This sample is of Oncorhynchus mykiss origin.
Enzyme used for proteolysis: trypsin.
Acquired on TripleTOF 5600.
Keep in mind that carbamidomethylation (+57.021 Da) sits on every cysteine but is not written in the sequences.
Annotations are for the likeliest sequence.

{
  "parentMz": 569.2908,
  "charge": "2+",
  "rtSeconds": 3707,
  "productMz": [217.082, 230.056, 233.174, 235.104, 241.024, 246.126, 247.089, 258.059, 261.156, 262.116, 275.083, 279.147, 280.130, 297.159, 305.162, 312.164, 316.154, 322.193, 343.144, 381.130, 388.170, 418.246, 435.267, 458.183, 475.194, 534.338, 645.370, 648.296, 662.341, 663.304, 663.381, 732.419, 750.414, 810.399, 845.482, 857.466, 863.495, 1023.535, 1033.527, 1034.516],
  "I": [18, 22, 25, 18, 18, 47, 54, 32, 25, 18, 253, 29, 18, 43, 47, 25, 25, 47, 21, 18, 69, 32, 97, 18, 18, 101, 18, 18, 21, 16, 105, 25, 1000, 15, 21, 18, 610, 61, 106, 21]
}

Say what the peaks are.
* 322.19 = y2 +FR
* 435.27 = y3 +L
* 534.34 = y4 +V
* 663.38 = y5 +E
* 750.41 = y6 +S
* 863.50 = y7 +I
* 1023.54 = y8 +C
* 275.08 = b2 +NC
* 388.17 = b3 +I
* 475.19 = b4 +S
* 305.16 = y2-NH3
* 418.25 = y3-NH3
* 645.37 = y5-H2O
* 845.48 = y7-H2O
* 258.06 = b2-NH3
* 247.09 = a2
* 217.08 = internal-SE

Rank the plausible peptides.
* NCISEVLFR	99%

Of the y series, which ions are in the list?
y2, y3, y4, y5, y6, y7 and y8.

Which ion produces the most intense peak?
The signal at m/z 750.414 corresponds to y6, namely the last 6 residues (SEVLFR), charge 1+.

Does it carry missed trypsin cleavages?
Missed sites: 0.